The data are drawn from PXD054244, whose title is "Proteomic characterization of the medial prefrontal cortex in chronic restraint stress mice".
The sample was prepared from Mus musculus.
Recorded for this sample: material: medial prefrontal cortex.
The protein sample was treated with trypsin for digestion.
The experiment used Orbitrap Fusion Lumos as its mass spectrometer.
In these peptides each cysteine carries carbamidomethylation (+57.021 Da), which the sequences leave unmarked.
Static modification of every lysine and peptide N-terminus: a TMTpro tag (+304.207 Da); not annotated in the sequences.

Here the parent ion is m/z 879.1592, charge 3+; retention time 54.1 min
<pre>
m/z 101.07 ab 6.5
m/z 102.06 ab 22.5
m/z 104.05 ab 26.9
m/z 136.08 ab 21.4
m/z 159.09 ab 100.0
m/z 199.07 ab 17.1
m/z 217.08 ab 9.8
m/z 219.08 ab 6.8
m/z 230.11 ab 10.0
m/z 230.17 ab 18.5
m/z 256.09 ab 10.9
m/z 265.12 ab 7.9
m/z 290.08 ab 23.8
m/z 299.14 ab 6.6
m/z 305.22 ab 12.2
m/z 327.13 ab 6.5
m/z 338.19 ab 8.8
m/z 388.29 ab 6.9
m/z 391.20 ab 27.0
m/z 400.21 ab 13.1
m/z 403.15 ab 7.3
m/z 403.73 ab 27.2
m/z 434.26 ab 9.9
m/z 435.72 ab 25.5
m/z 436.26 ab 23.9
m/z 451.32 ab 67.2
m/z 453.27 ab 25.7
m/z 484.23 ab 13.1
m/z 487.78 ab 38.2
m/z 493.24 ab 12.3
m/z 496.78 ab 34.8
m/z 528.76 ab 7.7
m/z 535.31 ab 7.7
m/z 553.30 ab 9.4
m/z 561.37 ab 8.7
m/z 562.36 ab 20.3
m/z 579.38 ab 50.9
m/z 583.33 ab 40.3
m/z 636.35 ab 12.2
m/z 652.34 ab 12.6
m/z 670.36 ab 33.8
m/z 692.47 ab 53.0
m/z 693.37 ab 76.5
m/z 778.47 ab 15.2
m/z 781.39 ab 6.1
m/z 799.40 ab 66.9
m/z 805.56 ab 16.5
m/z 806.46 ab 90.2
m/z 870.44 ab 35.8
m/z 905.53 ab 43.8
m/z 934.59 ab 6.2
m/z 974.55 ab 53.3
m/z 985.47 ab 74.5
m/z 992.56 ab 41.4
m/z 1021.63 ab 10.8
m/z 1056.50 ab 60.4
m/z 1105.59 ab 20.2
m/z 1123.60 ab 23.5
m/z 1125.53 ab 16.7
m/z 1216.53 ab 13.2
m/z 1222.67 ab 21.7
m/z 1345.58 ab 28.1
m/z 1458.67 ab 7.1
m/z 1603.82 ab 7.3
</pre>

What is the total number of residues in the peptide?
The peptide is 18 residues long.

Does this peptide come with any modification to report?
The answer is no.

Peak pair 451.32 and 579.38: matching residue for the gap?
The gap comes to 128.06. The residue that fits is glutamine (Q), residue mass 128.06.

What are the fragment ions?
451.32 y1
579.38 y2
692.47 y3
934.59 y5
1021.63 y6
434.26 b1
535.31 b2
636.35 b3
693.37 b4
806.46 b5
905.53 b6
992.56 b7
1123.60 b8
1222.67 b9
561.37 y2-H2O
562.36 y2-NH3
974.55 b7-H2O
1105.59 b8-H2O
778.47 a5
199.07 SE-H2O internal
217.08 SE internal
219.08 SM internal
230.11 TQ internal
265.12 YT internal
101.07 immonium Q
102.06 immonium E
104.05 immonium M
136.08 immonium Y
305.22 tag ion

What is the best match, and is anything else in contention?
ETTGIVSMVYTQSEILQK
ID confidence: secure, 99%

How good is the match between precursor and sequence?
The theoretical m/z is 879.1551, which gives an error of +4.6 ppm.